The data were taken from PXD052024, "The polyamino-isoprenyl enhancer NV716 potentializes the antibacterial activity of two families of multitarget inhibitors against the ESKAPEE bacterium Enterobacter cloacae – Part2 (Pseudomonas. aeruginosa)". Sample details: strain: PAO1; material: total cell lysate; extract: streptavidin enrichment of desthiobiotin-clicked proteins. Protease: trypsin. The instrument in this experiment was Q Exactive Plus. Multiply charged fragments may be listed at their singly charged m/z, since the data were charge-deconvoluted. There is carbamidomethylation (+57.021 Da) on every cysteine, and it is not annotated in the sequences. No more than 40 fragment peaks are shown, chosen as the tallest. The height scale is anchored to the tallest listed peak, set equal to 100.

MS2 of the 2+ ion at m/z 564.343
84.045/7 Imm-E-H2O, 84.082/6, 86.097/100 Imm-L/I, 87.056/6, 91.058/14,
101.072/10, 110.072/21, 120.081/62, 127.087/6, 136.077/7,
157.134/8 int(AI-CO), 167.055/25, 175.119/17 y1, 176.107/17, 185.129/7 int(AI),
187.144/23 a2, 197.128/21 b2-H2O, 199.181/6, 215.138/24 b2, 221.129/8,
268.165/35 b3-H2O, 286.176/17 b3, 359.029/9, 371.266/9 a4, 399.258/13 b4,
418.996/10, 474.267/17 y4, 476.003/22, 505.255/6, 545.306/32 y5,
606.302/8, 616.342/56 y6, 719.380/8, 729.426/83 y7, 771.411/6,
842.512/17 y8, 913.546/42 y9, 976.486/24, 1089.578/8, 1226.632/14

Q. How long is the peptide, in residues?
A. Residues: 11.

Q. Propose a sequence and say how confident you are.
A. LTAILAAGLER
Match confidence: high

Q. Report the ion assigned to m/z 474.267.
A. m/z 474.267 is assigned as y4, that is, the last 4 residues (GLER), charge 1+.